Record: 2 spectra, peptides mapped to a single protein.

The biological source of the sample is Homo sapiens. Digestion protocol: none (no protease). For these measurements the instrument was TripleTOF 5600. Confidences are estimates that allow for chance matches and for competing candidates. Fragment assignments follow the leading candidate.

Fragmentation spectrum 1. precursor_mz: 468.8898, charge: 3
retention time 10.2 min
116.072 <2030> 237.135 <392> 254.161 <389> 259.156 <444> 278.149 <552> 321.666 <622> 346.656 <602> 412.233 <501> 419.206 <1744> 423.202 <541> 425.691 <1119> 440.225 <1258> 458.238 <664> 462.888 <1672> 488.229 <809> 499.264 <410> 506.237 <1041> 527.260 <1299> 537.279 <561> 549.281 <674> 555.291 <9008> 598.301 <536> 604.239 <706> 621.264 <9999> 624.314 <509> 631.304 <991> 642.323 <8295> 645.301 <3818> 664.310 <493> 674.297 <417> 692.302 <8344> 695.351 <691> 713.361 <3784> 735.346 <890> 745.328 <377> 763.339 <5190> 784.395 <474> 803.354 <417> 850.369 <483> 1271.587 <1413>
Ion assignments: 116.072 [y1 +P], 458.238 [y4 +RGE], 555.291 [y5 +P], 278.149 [y5^2+], 642.323 [y6 +S], 321.666 [y6^2+], 713.361 [y7 +A], 784.395 [y8 +A], 419.206 [b3 +RFD], 506.237 [b4 +S], 621.264 [b5 +D], 692.302 [b6 +A], 346.656 [b6^2+], 763.339 [b7 +A], 850.369 [b8 +S], 425.691 [b8^2+], 645.301 [b12^2+], 440.225 [y4-18], 537.279 [y5-18], 624.314 [y6-18], 695.351 [y7-18], 488.229 [b4-18], 604.239 [b5-17], 674.297 [b6-18], 745.328 [b7-18], 1271.587 [b12-18], 664.310 [a6], 735.346 [a7], 462.888 [precursor-18^3+], 254.161 [int PR], 412.233 [int ASPR]
Hits: {"RFDSDAASPRGEP": "firm"}

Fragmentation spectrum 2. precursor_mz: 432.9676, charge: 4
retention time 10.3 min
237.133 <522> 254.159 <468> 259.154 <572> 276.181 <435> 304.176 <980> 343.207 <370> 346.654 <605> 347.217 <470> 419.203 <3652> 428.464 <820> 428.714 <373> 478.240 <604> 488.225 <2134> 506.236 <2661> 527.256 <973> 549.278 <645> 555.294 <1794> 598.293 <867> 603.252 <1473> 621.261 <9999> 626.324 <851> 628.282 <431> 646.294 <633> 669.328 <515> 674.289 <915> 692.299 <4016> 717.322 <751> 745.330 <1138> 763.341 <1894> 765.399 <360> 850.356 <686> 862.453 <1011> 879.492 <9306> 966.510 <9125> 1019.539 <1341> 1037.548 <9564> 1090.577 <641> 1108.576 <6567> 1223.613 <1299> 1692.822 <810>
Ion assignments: 343.207 [y3 +RAP], 626.324 [y6 +GEP], 966.510 [y9 +SPR], 1037.548 [y10 +A], 1108.576 [y11 +A], 1223.613 [y12 +D], 304.176 [b2 +RF], 419.203 [b3 +D], 506.236 [b4 +S], 621.261 [b5 +D], 692.299 [b6 +A], 346.654 [b6^2+], 763.341 [b7 +A], 765.399 [y7-17], 862.453 [y8-17], 1019.539 [y10-18], 1090.577 [y11-18], 488.225 [b4-18], 603.252 [b5-18], 674.289 [b6-18], 745.330 [b7-18], 276.181 [a2], 478.240 [a4], 428.464 [precursor-18^4+], 428.714 [precursor-17^4+], 254.159 [int PR]
Hits: {"RFDSDAASPRGEPRAP": "firm"}

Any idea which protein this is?
HLA class I histocompatibility antigen, C alpha chain (HLA-C, P10321).

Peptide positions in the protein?
RFDSDAASPRGEP (59-71), RFDSDAASPRGEPRAP (59-74).

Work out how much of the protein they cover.
Sequence coverage is 4% (16 of 366 residues).